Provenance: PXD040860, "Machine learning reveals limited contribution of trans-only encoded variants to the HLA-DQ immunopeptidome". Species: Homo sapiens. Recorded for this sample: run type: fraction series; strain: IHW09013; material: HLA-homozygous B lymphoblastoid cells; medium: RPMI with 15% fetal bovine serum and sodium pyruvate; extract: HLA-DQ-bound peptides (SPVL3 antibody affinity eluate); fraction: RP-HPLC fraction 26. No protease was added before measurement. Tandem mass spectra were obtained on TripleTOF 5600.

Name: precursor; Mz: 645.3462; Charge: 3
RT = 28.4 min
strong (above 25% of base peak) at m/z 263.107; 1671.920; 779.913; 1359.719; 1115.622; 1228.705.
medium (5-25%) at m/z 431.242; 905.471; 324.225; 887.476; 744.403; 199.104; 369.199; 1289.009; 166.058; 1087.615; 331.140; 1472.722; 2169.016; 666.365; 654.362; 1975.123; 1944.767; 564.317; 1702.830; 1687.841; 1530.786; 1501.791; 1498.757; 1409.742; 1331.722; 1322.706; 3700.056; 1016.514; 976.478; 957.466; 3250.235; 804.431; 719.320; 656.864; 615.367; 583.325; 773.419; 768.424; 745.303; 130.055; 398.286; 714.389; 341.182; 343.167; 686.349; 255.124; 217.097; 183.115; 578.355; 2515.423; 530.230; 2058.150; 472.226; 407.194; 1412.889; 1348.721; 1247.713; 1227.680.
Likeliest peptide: VSKMRMATPLLMQALPM[+15.9949]
Chance of being right: 0.99
Not ruled out: none found
Modified residues: oxidation on M17
Formula: C83H148N22O22S4
Error: +7.6 ppm
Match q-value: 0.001
Neutral mass: 1933.017 Da
Peaks accounted for:
166.058,y1
263.107,y2
804.431,b7
905.471,b8
1115.622,b10
1228.705,b11
1359.719,b12
744.403,b13²⁺
779.913,b14²⁺
1671.920,b15
887.476,b8-H2O
1087.615,a10
324.225,int PLL
331.140,int MQA
583.325,int PLLMQ
654.362,int PLLMQA